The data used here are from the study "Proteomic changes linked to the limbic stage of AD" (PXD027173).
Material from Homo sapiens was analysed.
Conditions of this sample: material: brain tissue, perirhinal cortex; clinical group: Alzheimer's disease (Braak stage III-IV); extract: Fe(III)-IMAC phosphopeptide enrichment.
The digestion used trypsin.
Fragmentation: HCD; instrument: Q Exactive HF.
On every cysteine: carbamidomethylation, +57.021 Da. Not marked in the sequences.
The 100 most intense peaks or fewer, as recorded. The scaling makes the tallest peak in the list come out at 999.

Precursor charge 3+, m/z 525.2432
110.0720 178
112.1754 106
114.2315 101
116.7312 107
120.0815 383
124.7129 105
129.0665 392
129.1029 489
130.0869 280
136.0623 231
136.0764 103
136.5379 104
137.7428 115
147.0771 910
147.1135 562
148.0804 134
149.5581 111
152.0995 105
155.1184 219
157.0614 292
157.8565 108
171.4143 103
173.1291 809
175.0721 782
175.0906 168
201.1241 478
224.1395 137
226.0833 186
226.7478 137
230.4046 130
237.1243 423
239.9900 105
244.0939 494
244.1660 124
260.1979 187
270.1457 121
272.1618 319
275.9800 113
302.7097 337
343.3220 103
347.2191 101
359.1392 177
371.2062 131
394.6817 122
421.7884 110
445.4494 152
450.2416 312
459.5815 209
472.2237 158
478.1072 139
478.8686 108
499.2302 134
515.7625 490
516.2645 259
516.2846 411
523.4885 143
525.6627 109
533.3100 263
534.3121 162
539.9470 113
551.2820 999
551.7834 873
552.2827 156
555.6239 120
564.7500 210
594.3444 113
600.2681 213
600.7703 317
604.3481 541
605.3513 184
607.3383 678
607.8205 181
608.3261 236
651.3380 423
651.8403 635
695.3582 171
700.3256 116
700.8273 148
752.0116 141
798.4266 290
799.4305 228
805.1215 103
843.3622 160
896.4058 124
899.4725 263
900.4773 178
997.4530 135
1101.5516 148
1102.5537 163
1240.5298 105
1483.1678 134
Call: SSSLAMTGHAGS(ph)FIK - almost certain
Mods: phosphorylation on S12
Chemical formula: C64H105N18O24PS
Error: +4.5 ppm
Share of listed intensity explained: 68%
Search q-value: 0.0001
From protein: Prickle-like protein 2 (PRICKLE2, Q7Z3G6)
Protein positions: 452-466
Organism: Homo sapiens
Annotation:
* 551.2820 = y11-H3PO4²⁺
* 147.0771 = a2
* 551.7834 = y11-H3PO4²⁺+i
* 173.1291 = int SL-CO
* 175.0721 = b2
* 651.8403 = y13-H3PO4²⁺+i
* 147.1135 = y1
* 604.3481 = y6-H3PO4
* 244.0939 = b3-H2O
* 515.7625 = y10-H3PO4²⁺
* 129.1029 = y1-H2O
* 201.1241 = int SL
* 651.3380 = y13-H3PO4²⁺
* 129.0665 = int AG
* 120.0815 = immonium F
* 272.1618 = int SLA
* 600.7703 = y11²⁺+i
* 450.2416 = y9-H3PO4²⁺
* 157.0614 = b2-H2O
* 798.4266 = y8-H3PO4
* 130.0869 = y1-NH3
* 533.3100 = y5-H3PO4
* 899.4725 = y9-H3PO4
* 516.2645 = y10-H3PO4²⁺+i
* 608.3261 = y12-H3PO4²⁺+i
* 799.4305 = y8-H3PO4+i
* 600.2681 = y11²⁺
* 564.7500 = y10²⁺
* 260.1979 = y2
* 605.3513 = y6-H3PO4+i
* 607.8205 = y12-H3PO4²⁺
* 900.4773 = y9-H3PO4+i
* 110.0720 = immonium H
* 1102.5537 = y11-H3PO4+i
* 534.3121 = y5-H3PO4+i
* 472.2237 = b10²⁺
* 552.2827 = y11-H3PO4²⁺+2i
* 700.8273 = y13²⁺+i
* 1101.5516 = y11-H3PO4
* 997.4530 = y9
* 499.2302 = y9²⁺
* 148.0804 = a2+i
* 371.2062 = y7-H3PO4²⁺
* 896.4058 = y8
* 700.3256 = y13²⁺